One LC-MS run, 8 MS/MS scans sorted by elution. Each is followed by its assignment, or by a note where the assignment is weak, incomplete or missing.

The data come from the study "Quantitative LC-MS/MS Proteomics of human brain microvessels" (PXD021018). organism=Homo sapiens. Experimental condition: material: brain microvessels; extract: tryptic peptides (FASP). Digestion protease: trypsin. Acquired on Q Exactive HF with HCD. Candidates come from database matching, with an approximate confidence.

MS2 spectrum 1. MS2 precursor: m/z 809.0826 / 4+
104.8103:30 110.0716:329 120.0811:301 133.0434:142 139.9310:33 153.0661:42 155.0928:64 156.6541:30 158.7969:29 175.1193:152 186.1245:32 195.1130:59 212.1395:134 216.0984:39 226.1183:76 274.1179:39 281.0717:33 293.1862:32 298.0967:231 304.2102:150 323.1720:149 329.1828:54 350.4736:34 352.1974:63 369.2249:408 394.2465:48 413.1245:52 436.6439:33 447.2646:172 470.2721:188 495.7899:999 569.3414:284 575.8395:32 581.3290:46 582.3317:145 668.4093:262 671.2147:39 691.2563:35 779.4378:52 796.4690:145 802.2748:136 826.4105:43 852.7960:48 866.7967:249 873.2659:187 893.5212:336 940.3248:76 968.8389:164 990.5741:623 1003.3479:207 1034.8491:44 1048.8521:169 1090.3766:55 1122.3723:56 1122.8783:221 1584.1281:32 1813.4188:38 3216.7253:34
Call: HC[Carbamidomethyl]DEESDC[Carbamidomethyl]PDRSDEFGC[Carbamidomethyl]M[Oxidation]PPQVVTPPR (firm, 99%)
Labelled peaks:
m/z 110.0716: imm(H)
m/z 120.0811: imm(F)
m/z 133.0434: imm(C(cam))
m/z 175.1193: y1
m/z 195.1130: int PP
m/z 226.1183: int PQ
m/z 298.0967: b2
m/z 323.1720: int PPQ
m/z 352.1974: y3-NH3
m/z 369.2249: y3
m/z 413.1245: b3
m/z 447.2646: y8²⁺
m/z 470.2721: y4
m/z 495.7899: y9²⁺
m/z 569.3414: y5
m/z 668.4093: y6
m/z 671.2147: b5
m/z 779.4378: y7-NH3
m/z 796.4690: y7
m/z 802.2748: b13²⁺
m/z 866.7967: b14²⁺
m/z 873.2659: b7
m/z 893.5212: y8
m/z 940.3248: b15²⁺
m/z 968.8389: b16²⁺
m/z 990.5741: y9
m/z 1048.8521: b17²⁺
m/z 1122.3723: b18²⁺

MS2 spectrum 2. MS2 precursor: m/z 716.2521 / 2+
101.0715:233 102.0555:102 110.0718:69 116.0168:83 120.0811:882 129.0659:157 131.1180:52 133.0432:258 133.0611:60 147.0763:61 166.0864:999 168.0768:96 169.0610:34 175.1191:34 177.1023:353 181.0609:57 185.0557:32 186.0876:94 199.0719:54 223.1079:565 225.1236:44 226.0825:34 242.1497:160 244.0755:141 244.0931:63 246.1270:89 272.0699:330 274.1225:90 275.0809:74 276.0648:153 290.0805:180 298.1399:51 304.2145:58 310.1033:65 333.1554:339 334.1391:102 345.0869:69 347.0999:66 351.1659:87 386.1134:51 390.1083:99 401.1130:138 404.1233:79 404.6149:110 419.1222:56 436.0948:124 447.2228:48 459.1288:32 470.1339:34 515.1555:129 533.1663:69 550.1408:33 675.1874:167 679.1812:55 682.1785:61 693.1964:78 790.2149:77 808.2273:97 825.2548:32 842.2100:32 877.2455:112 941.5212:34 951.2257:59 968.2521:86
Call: EC[Carbamidomethyl]ENC[Carbamidomethyl]DC[Carbamidomethyl]LQGF (firm, 99%)
Labelled peaks:
m/z 101.0715: imm(Q)
m/z 102.0555: a1
m/z 120.0811: imm(F)
m/z 133.0432: imm(C(cam))
m/z 166.0864: y1
m/z 186.0876: int QG
m/z 223.1079: y2
m/z 226.0825: int EN-H2O
m/z 242.1497: int LQ
m/z 244.0931: int EN
m/z 246.1270: int C[Carbamidomethyl]L-CO
m/z 272.0699: b2-H2O
m/z 274.1225: int C[Carbamidomethyl]L
m/z 275.0809: int NC[Carbamidomethyl]
m/z 276.0648: int C[Carbamidomethyl]D
m/z 290.0805: b2
m/z 333.1554: y3-H2O
m/z 334.1391: y3-NH3
m/z 351.1659: y3
m/z 386.1134: int C[Carbamidomethyl]EN-H2O
m/z 390.1083: int NC[Carbamidomethyl]D
m/z 401.1130: b3-H2O
m/z 404.1233: int C[Carbamidomethyl]EN
m/z 419.1222: b3
m/z 436.0948: int C[Carbamidomethyl]DC[Carbamidomethyl]
m/z 447.2228: y4-NH3
m/z 515.1555: b4-H2O
m/z 533.1663: b4
m/z 550.1408: int NC[Carbamidomethyl]DC[Carbamidomethyl]
m/z 675.1874: b5-H2O
m/z 693.1964: b5
m/z 790.2149: b6-H2O
m/z 808.2273: b6
m/z 951.2257: b7-NH3
m/z 968.2521: b7

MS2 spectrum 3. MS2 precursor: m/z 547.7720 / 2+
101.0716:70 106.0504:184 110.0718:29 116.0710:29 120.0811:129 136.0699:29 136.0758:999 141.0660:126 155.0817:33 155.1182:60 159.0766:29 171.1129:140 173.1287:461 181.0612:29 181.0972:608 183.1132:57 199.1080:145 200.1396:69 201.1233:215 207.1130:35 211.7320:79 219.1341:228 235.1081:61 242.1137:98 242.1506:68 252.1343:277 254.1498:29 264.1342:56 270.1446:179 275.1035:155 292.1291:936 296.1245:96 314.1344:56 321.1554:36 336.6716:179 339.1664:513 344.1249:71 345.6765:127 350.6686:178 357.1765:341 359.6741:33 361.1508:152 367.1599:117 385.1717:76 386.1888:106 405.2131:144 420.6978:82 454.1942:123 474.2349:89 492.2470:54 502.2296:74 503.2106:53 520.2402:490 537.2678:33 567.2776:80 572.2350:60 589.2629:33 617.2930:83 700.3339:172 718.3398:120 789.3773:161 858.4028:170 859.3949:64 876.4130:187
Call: YQLDPTASIS (firm, 99%)
Labelled peaks:
m/z 101.0716: imm(Q)
m/z 106.0504: y1
m/z 136.0758: imm(Y)
m/z 141.0660: int AS-H2O
m/z 159.0766: int AS
m/z 171.1129: int PT-CO
m/z 181.0972: int PT-H2O
m/z 199.1080: int PT
m/z 201.1233: y2-H2O
m/z 219.1341: y2
m/z 242.1506: int QL
m/z 252.1343: int PTA-H2O
m/z 264.1342: a2
m/z 270.1446: int PTA
m/z 275.1035: b2-NH3
m/z 292.1291: b2
m/z 296.1245: int DPT-H2O
m/z 314.1344: int DPT
m/z 357.1765: int QLD
m/z 385.1717: int DPTA
m/z 405.2131: b3
m/z 492.2470: a4
m/z 502.2296: b4-H2O
m/z 503.2106: b4-NH3
m/z 520.2402: b4
m/z 617.2930: b5
m/z 700.3339: b6-H2O
m/z 718.3398: b6
m/z 789.3773: b7
m/z 858.4028: b8-H2O
m/z 876.4130: b8

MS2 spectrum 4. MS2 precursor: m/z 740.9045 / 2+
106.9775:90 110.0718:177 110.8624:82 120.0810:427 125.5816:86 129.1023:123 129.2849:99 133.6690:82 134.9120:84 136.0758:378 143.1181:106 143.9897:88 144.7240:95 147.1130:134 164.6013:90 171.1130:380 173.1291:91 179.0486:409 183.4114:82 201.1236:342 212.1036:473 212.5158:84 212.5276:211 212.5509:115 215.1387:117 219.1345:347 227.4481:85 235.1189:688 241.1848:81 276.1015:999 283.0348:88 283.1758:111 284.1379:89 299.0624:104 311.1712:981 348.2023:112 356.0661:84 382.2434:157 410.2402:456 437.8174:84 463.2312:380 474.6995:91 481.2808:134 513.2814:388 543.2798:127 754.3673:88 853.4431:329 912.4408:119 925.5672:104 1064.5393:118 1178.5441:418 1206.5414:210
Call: VAVSADPNVPNVVVT (good, 90%)
Labelled peaks:
m/z 143.1181: a2
m/z 171.1130: b2
m/z 201.1236: y2-H2O
m/z 219.1345: y2
m/z 311.1712: int PNV
m/z 410.2402: b5-H2O
m/z 543.2798: b6
m/z 754.3673: b8
m/z 853.4431: b9
m/z 1064.5393: b11

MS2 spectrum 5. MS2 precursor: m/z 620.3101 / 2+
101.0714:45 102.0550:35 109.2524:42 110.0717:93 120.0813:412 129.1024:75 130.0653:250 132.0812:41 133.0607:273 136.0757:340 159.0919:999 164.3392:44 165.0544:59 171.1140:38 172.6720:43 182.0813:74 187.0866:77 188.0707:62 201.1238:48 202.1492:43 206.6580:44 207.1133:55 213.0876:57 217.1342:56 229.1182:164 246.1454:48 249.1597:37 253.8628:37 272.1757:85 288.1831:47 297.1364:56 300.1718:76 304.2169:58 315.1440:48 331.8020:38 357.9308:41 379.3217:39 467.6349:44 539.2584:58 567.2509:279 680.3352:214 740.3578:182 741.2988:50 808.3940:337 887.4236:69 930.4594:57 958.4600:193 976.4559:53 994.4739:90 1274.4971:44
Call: HTDNVIQWLN (firm, 99%)
Labelled peaks:
m/z 101.0714: imm(Q)
m/z 110.0717: imm(H)
m/z 133.0607: y1
m/z 159.0919: imm(W)
m/z 229.1182: y2-NH3
m/z 246.1454: y2
m/z 272.1757: int WL-CO
m/z 300.1718: int WL
m/z 315.1440: int QW
m/z 539.2584: a5
m/z 567.2509: b5
m/z 680.3352: b6
m/z 808.3940: b7
m/z 976.4559: b8-H2O
m/z 994.4739: b8

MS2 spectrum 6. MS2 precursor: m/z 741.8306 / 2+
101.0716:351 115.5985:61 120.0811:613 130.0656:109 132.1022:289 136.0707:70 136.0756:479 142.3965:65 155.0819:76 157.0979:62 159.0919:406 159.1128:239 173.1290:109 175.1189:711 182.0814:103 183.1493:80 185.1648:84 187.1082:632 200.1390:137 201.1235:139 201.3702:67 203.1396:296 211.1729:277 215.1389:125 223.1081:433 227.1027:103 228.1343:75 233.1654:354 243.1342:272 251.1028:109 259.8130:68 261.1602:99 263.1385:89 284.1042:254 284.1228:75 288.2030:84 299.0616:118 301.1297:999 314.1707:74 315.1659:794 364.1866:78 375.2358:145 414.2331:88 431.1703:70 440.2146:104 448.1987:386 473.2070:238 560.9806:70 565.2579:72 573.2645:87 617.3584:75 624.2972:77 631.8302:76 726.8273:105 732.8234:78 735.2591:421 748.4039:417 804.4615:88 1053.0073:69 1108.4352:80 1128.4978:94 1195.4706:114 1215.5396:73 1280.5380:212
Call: SYSPYDMLESIR and a sodium ion in place of a proton (+21.982 Da), position not fixed by the fragments (good, 90%)
Labelled peaks:
m/z 136.0756: imm(Y)
m/z 175.1189: y1
m/z 223.1081: a2
m/z 251.1028: b2
m/z 288.2030: y2
m/z 375.2358: y3
m/z 573.2645: y9²⁺
m/z 617.3584: y5
m/z 732.8234: parent-H2O²⁺
m/z 735.2591: b6
m/z 748.4039: y6
m/z 1108.4352: b9
m/z 1128.4978: y9-NH3
m/z 1195.4706: b10
m/z 1215.5396: y10-NH3

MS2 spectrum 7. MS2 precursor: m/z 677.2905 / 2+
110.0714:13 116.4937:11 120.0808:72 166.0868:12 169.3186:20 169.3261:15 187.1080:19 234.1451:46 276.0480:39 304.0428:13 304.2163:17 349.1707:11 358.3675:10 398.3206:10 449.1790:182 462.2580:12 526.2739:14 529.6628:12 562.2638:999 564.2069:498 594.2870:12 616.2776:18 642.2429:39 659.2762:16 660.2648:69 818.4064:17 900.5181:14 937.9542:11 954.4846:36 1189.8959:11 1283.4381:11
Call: unidentified

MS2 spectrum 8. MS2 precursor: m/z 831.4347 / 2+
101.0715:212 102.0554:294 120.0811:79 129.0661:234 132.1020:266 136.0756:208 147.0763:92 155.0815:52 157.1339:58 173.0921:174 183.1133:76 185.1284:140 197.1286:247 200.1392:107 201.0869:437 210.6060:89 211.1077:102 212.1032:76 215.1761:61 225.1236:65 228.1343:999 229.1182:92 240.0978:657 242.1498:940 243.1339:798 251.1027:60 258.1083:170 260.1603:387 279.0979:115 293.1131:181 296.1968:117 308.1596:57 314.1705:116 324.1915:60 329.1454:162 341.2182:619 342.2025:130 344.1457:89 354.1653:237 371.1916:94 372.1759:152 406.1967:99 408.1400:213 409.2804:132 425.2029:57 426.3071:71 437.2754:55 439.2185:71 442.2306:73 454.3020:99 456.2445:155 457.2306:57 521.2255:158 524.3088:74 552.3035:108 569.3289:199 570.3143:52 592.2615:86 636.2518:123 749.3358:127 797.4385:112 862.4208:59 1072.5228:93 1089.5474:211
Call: LNLLDLDYELAEQL (firm, 99%)
Labelled peaks:
m/z 101.0715: imm(Q)
m/z 102.0554: imm(E)
m/z 132.1020: y1
m/z 136.0756: imm(Y)
m/z 157.1339: int LA-CO
m/z 173.0921: int AE-CO
m/z 185.1284: int LA
m/z 200.1392: a2
m/z 201.0869: int AE
m/z 211.1077: b2-NH3
m/z 228.1343: b2
m/z 229.1182: int LD
m/z 240.0978: int EQ-H2O
m/z 242.1498: y2-H2O
m/z 243.1339: y2-NH3
m/z 251.1027: int DY-CO
m/z 258.1083: int EQ
m/z 260.1603: y2
m/z 279.0979: int DY
m/z 293.1131: int YE
m/z 314.1705: int ELA
m/z 324.1915: b3-NH3
m/z 329.1454: int AEQ
m/z 341.2182: b3
m/z 342.2025: int LLD
m/z 344.1457: int DLD
m/z 371.1916: y3-H2O
m/z 372.1759: y3-NH3
m/z 406.1967: int YEL
m/z 408.1400: int DYE
m/z 426.3071: a4
m/z 437.2754: b4-NH3
m/z 442.2306: y4-H2O
m/z 454.3020: b4
m/z 456.2445: int NLLD
m/z 457.2306: int LDLD
m/z 521.2255: int LDYE
m/z 552.3035: b5-NH3
m/z 569.3289: b5
m/z 797.4385: b7
m/z 1072.5228: b9-NH3
m/z 1089.5474: b9